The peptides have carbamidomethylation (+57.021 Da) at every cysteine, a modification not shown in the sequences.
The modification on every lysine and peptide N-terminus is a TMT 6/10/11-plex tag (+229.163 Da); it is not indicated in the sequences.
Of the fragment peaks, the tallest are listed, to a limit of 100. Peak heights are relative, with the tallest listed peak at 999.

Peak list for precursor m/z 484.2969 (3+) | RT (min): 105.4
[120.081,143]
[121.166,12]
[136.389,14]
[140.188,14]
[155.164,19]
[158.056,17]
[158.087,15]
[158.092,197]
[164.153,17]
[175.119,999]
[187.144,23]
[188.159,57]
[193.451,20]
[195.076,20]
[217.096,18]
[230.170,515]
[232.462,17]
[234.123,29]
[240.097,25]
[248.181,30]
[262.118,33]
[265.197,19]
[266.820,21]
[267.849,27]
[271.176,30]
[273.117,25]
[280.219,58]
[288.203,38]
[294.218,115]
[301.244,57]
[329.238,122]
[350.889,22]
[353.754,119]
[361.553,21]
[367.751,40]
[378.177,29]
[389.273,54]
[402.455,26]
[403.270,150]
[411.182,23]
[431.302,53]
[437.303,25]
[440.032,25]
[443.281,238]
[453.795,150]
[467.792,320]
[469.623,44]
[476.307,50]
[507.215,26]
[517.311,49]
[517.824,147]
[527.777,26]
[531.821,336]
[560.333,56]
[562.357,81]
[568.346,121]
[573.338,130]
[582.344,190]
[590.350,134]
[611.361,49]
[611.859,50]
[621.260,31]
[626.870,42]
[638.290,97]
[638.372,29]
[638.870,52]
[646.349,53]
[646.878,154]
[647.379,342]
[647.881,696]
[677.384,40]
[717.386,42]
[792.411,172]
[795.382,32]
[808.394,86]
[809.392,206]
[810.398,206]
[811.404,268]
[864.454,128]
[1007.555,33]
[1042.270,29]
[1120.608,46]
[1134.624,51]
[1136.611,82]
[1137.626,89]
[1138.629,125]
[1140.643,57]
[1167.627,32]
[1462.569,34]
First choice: KFAEQTLR, 0.99
PTMs: only the fixed ones
Chemical formula: C60[13C]8H113N15[15N]2O17
Mass error: -1.4 ppm
Matched intensity: 40%
Bond coverage: 7 of 7
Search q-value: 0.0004
Protein: Plectin (PLEC, Q15149)
Protein positions: 2309-2316
Measured neutral mass: 1449.869 Da
Stretches of unproven order: none
Ions assigned: {"120.081": "immonium F", "158.092": "y1-NH3+", "175.119": "y1+", "230.170": "intact tag", "271.176": "y2-NH3+", "288.203": "y2+", "294.218": "b1++", "367.751": "b2++", "403.270": "b3++", "467.792": "b4++", "517.311": "y4+", "531.821": "b5++", "573.338": "b6-H2O++", "582.344": "b6++", "646.349": "y5+", "717.386": "y6+", "864.454": "y7+"}

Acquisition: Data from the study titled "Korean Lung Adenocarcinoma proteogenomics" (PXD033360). The origin of the sample is Homo sapiens. Sample conditions: material: lung tissue; clinical group: never-smoker lung adenocarcinoma without EGFR or ALK alteration; extract: tryptic peptides, high-pH reversed-phase fraction, global proteome; fraction: 17. Cleaved with trypsin. MS instrument: Q Exactive | fragmentation: HCD.